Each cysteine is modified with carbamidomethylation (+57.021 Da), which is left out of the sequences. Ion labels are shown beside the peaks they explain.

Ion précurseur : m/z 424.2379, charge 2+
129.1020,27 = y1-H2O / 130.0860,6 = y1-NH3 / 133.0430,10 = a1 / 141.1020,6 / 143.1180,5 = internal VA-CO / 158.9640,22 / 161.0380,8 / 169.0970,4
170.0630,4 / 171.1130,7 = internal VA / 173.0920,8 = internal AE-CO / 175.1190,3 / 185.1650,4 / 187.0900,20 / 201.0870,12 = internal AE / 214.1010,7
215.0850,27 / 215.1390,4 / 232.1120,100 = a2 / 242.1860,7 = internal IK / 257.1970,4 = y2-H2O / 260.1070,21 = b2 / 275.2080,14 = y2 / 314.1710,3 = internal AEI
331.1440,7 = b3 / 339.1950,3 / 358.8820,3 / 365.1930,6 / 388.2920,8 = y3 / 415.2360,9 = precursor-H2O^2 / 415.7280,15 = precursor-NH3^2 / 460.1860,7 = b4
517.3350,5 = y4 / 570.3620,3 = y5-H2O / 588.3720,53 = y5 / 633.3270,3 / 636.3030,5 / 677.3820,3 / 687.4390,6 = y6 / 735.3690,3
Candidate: CVAEIKK (0.99)
Formula: C36H66N10O11S | Monoisotopic mass: 846.4633 Da | Precursor mass error: -2.4 ppm | Cleavages seen: 5 of 6 | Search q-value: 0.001 | Organism: Mytilus galloprovincialis | Order taken from the database: none

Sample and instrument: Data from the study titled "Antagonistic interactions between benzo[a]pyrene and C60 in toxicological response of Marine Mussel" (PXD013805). This sample is of Mytilus galloprovincialis origin. Experimental condition: material: digestive gland. Peptides were produced with trypsin as the protease. The spectra were recorded on LTQ Orbitrap Velos.